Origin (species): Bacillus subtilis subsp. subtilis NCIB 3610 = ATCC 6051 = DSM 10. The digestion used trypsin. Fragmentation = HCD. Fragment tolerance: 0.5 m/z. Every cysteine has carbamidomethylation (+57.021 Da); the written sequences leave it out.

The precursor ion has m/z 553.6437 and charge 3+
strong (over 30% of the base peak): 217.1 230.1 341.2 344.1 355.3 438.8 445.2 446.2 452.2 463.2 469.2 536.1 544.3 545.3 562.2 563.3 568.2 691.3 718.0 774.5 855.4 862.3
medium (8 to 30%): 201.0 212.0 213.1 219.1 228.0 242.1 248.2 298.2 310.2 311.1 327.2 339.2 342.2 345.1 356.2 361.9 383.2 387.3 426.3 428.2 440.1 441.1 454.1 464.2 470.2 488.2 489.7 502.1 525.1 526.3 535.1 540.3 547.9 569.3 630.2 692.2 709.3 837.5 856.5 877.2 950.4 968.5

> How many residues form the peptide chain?
Number of residues: 14.

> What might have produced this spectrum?
ISIPLVVDIHFDYK
Probability correct: 0.98

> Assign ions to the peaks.
  201.0 b2
  213.1 y3^2+
  310.2 y2
  355.3 y5^2+
  361.9 b7^2+
  469.2 y7^2+
  544.3 b10^2+
  547.9 prec-H2O^3+
  568.2 y9^2+
  709.3 y5
  837.5 b8

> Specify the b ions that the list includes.
b2, b7, b8 and b10.

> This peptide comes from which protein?
4-hydroxy-3-methylbut-2-en-1-yl diphosphate synthase (flavodoxin) (ispG, P54482), residues 79 to 92.

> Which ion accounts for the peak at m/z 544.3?
m/z 544.3 is identified as b10^2+, representing the first 10 residues (ISIPLVVDIH), charge 2+.